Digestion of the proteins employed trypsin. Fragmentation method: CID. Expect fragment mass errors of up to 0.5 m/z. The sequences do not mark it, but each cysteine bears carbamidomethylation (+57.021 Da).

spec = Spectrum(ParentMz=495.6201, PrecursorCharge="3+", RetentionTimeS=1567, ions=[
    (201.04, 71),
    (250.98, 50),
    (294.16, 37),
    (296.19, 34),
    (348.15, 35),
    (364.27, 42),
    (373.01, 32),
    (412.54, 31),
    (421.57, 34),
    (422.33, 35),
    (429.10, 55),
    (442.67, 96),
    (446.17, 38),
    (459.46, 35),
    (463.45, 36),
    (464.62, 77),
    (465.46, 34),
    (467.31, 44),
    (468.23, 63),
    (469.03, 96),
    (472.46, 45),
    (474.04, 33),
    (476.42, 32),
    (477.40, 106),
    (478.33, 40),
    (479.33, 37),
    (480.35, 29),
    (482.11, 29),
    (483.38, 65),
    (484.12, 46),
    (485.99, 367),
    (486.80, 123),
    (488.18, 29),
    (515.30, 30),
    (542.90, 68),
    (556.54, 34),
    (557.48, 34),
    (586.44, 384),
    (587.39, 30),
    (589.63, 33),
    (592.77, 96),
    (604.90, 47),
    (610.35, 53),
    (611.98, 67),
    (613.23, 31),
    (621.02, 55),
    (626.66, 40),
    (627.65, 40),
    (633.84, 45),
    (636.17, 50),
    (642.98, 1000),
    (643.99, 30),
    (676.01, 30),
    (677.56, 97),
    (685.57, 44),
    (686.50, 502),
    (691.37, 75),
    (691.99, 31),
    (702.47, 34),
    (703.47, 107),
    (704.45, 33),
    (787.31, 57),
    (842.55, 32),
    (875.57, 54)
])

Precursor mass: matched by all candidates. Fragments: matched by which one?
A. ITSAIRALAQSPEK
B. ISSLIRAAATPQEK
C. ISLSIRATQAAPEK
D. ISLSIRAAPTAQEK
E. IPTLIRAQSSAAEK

The answer is ISLSIRATQAAPEK, option C.

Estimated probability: 0.95
Peak annotations:
515.30	y5
586.44	y11++
642.98	y12++
686.50	y13++
201.04	b2
842.55	b8
485.99	b9++
677.56	y13-H2O++